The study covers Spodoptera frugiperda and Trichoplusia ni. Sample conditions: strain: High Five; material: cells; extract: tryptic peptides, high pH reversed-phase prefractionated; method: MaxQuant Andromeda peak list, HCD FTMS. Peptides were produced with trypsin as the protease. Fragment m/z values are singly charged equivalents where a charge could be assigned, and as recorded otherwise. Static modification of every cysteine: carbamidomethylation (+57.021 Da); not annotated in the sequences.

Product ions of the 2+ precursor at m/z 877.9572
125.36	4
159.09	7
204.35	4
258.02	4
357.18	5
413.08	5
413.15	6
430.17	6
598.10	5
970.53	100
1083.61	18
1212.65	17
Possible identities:
1. WDQLELPNTLELQR (strong)
Formula: C78H123N21O25
Calculated monoisotopic mass: 1753.8999 Da
Mass error: -0.0 ppm
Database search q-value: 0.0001
Observed mass: 1753.900 Da
Peaks accounted for: 970.53: y8, 1083.61: y9, 1212.65: y10, 159.09: imm. W, 430.17: b3, 413.15: b3-NH3